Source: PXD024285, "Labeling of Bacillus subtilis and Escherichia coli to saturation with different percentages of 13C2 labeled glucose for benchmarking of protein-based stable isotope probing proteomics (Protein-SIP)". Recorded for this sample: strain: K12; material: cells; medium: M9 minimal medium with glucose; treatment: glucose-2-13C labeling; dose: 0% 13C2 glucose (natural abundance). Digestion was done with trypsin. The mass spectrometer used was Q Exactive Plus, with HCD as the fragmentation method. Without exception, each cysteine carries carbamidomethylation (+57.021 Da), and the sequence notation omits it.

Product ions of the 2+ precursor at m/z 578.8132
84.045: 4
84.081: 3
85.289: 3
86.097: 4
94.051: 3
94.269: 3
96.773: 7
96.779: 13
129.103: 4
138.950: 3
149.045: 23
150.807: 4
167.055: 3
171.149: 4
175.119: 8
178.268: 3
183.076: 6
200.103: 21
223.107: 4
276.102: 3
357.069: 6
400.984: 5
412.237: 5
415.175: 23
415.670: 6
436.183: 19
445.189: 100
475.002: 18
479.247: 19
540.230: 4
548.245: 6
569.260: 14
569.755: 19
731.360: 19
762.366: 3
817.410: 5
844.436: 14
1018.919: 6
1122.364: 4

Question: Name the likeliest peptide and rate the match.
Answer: AQIIQQHYR (very high)

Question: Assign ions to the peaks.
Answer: 84.045 [imm Q-NH3] | 86.097 [imm L/I] | 175.119 [y1] | 183.076 [b2-NH3] | 200.103 [b2] | 731.360 [y5] | 844.436 [y6]

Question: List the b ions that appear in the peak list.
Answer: b2.

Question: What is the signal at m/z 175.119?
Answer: The peak at m/z 175.119 is assigned to y1, which represents the last residue (R), charge 1+.

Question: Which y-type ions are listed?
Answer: y1, y5 and y6.